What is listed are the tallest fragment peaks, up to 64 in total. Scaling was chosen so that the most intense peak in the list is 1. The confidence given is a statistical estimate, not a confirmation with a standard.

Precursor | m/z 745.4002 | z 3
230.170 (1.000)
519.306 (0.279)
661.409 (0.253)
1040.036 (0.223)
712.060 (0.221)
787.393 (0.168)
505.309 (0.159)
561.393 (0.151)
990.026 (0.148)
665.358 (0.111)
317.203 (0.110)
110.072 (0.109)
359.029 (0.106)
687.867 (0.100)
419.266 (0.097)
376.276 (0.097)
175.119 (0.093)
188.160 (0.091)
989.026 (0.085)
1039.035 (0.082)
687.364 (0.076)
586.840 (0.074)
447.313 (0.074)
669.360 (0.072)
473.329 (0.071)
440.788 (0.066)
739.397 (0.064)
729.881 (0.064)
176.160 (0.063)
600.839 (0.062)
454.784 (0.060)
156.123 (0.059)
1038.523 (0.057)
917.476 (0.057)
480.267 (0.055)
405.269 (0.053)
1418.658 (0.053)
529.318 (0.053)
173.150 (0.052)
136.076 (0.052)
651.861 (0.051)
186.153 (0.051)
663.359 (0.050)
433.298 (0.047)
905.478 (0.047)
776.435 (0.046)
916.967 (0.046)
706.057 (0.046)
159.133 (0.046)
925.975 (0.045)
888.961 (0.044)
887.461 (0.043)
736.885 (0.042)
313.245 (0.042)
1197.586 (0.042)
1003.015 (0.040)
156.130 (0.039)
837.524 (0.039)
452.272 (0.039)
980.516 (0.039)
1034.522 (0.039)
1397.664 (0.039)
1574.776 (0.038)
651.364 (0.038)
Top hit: (tmt)-SYK(tmt)AEYEEDK(succ)GK(tmt), probability 0.90
Modified residues: a TMT 6/10/11-plex tag on the N-terminus, a TMT 6/10/11-plex tag on K3, succinylation on K10 and a TMT 6/10/11-plex tag on K12
Chemical formula: C91[13C]12H159N18[15N]3O33
Theoretical neutral mass: 2233.1723 Da
Explained intensity: 48%
From protein: Nebulin (Neb, A0A571BF58)
Neutral mass: 2233.179 Da
Residues whose order the peaks leave open: none
Peaks accounted for:
y1+ 376.276
y2+ 433.298
y3+ 661.409
y4+ 776.435
y5+ 905.478
y6+ 1034.522
y7+ 1197.586
y9+ 1397.664
b1+ 317.203
b2+ 480.267
b3+ 837.524
b3++ 419.266
b4++ 454.784
b5++ 519.306
b6++ 600.839
b7++ 665.358
b8++ 729.881
b9++ 787.393
y5-H2O+ 887.461
a2+ 452.272
prec-H2O+++ 739.397
immonium Y 136.076
intact tag 230.170

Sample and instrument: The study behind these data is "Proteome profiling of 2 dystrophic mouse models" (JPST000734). The sample was sourced from Mus musculus. Recorded for this sample: strain: C57BL/6 background; material: tibialis anterior muscle; health: mixed: healthy and Duchenne muscular dystrophy models; multiplexed genotypes: wild type, mdx, mdx52 (3 mice each); fraction: IEF fraction 40. Enzymatic digestion was performed using trypsin. Fragmentation: HCD; instrument: Q Exactive.